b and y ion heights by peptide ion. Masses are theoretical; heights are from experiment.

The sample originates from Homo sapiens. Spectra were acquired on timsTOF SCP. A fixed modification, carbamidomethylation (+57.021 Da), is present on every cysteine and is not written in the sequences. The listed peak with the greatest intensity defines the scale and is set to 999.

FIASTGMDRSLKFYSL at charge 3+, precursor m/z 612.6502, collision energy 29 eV
261.16 370 b2
520.28 916 b5
529.27 638 y4
564.81 999 y9(2+)
657.36 731 y5
658.84 860 y11(2+)
709.36 574 y12(2+)
752.88 749 y13(2+)
788.40 953 y14(2+)
844.94 629 y15(2+)

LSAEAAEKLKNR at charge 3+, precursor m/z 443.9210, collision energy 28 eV
272.16 487 b3
289.16 269 y2
329.72 685 y5(2+)
394.24 577 y6(2+)
401.20 333 b4
417.26 941 y3
429.76 403 y7(2+)
465.28 878 y8(2+)
472.24 243 b5
521.30 583 b10(2+)
529.80 692 y9(2+)
530.34 532 y4
565.32 768 y10(2+)
608.84 608 y11(2+)
658.44 999 y5
787.48 807 y6
800.41 314 b8
858.52 403 y7
929.55 147 y8
1058.60 141 y9

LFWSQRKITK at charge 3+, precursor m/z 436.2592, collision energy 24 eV
248.16 966 y2
261.16 706 b2
361.24 413 y3
430.77 923 y7(2+)
523.81 999 y8(2+)
534.27 803 b4
597.34 706 y9(2+)
645.44 717 y5
773.50 98 y6
860.53 489 y7

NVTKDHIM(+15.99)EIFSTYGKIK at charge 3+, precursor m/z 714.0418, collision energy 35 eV
260.20 695 y2
443.26 315 b4
445.31 489 y4
472.27 923 y8(2+)
542.76 445 b9(2+)
558.29 521 b5
599.30 684 b10(2+)
608.38 999 y5
672.83 847 b11(2+)
695.35 717 b6
709.42 532 y6
723.39 586 y12(2+)
791.92 554 y13(2+)
796.46 423 y7
913.48 749 y15(2+)
943.52 239 y8
964.00 901 y16(2+)
1185.65 228 y10

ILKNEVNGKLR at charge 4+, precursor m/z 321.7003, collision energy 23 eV
288.20 707 y2
416.30 439 y3
473.32 999 y4
587.36 500 y5
686.43 695 y6
815.47 743 y7